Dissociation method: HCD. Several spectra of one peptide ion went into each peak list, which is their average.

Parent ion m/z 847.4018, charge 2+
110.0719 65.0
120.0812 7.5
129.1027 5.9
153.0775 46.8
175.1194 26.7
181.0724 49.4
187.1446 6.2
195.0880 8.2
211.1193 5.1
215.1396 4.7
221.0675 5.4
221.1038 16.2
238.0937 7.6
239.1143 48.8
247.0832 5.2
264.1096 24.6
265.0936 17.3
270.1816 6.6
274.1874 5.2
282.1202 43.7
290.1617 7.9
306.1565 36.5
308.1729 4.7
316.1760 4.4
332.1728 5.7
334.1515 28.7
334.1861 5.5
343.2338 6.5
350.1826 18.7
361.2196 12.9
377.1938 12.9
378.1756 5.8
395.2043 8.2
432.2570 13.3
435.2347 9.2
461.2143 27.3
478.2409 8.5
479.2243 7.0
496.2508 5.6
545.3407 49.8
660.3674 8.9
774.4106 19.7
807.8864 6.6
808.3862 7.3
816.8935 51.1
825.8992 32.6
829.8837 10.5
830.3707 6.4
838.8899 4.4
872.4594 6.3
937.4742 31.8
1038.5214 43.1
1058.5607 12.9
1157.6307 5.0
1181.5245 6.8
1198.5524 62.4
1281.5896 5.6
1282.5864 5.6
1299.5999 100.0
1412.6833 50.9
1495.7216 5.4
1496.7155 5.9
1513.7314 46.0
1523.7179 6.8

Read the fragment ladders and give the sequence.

The neutral mass is 1692.789 Da for the 2+ precursor at m/z 847.4018.

Reading from the C-terminal end, the y series starts at water plus a proton (19.018):
y1 175.1194: +156.1016 = R
y2 274.1874: +99.0680 = V
y3 361.2196: +87.0322 = S
y4 432.2570: +71.0374 = A
y5 545.3407: +113.0837 = L/I
y6 660.3674: +115.0267 = D
y7 774.4106: +114.0432 = N
y8 937.4742: +163.0636 = Y
y9 1038.5214: +101.0472 = T
y ion 1198.5524: +160.0310 = a gap that fits C + G (order open)
y ion 1299.5999: +101.0475 = T
y ion 1412.6833: +113.0834 = L/I
y ion 1513.7314: +101.0481 = T
Delta (MH+ - last y): 180.06 = H with the terminal +43.01

b series, read from the N-terminus, starting from a proton (1.007):
b1 181.0724: +180.0651 = H with the terminal +43.01
b2 282.1202: +101.0478 = T
b3 395.2043: +113.0841 = L/I
b4 496.2508: +101.0465 = T

The steps fix (+43.01)-HTLT(160.0310 Da)TYNDLASVR, where a mass stands for residues that they leave open. Any L could be I.

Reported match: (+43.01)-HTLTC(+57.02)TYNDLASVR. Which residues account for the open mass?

160.0310 = C(+57.02) (calculated 160.031)
The whole peptide comes to 1692.789 Da, against 1692.789 measured.

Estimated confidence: 99%
Ions assigned: 175.1194 y1 +R; 274.1874 y2 +V; 361.2196 y3 +S; 432.2570 y4 +A; 545.3407 y5 +L; 660.3674 y6 +D; 774.4106 y7 +N; 937.4742 y8 +Y; 1038.5214 y9 +T; 1198.5524 y10 +C(+57.02); 1299.5999 y11 +T; 1412.6833 y12 +L; 1513.7314 y13 +T; 181.0724 b1 +(+43.01)-H; 282.1202 b2 +T; 395.2043 b3 +L; 496.2508 b4 +T; 1181.5245 y10-NH3; 1281.5896 y11-H2O; 1495.7216 y13-H2O; 1496.7155 y13-NH3; 264.1096 b2-H2O; 377.1938 b3-H2O; 478.2409 b4-H2O; 153.0775 a1; 838.8899 precursor-NH3²⁺; 187.1446 int(TL-CO); 215.1396 int(TL); 110.0719 imm(H); 1282.5864 y11-H2O M+1